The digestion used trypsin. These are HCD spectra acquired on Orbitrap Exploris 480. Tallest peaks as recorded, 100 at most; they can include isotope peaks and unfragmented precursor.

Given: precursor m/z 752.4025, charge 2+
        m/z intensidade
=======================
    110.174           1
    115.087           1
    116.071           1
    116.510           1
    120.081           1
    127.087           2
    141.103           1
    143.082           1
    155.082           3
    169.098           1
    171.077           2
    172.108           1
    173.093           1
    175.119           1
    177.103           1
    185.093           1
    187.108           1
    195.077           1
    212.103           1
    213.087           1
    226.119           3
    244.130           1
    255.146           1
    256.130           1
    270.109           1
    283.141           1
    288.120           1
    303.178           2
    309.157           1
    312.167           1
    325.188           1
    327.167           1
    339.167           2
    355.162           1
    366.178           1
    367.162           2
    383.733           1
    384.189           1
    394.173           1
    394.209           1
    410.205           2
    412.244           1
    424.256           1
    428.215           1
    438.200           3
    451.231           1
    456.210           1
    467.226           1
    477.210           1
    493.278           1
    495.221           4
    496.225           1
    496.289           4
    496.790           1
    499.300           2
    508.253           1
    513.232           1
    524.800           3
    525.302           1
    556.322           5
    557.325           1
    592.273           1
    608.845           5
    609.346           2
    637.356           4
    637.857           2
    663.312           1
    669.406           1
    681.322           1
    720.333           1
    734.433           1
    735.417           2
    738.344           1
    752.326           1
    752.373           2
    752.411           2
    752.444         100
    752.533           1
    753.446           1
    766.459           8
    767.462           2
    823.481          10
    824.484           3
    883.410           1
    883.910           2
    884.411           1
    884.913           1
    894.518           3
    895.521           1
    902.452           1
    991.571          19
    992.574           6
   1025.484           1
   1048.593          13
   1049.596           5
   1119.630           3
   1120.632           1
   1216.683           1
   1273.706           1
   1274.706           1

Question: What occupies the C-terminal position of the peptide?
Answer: Arginine, R.

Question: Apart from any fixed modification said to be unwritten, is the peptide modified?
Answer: No, nothing to report.

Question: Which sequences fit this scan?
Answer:
- ETGPAGPAGPIGPVGAR (prob. 0.99)

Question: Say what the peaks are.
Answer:
int. GP-CO 127.087
int. PA-CO 141.103
int. GP 155.082
int. PA 169.098
y1 175.119
b2-H2O 213.087
int. GPA 226.119
int. TGP 256.130
b3-H2O 270.109
int. GPAG 283.141
b3 288.120
y3 303.178
int. GPIG 325.188
int. TGPA 327.167
b4-H2O 367.162
y8 2+ 383.733
int. PAGPA 394.209
y9 2+ 412.244
a5 428.215
b5-H2O 438.200
int. PAGPAG 451.231
b5 456.210
int. PAGPIG 493.278
b6-H2O 495.221
b6-H2O isotope 496.225
y11 2+ 496.289
y11 2+ isotope 496.790
y5 499.300
b6 513.232
y12 2+ 524.800
y12 2+ isotope 525.302
y6 556.322
y6 isotope 557.325
b7-H2O 592.273
y14 2+ 608.845
y14 2+ isotope 609.346
y15 2+ 637.356
y15 2+ isotope 637.857
b8-H2O 663.312
y7 669.406
b8 681.322
b9-H2O 720.333
b9 738.344
y8 766.459
y8 isotope 767.462
y9 823.481
y9 isotope 824.484
y10 894.518
y10 isotope 895.521
y11 991.571
y11 isotope 992.574
y12 1048.593
y12 isotope 1049.596
y13 1119.630
y13 isotope 1120.632
y14 1216.683
y15 1273.706
y15 isotope 1274.706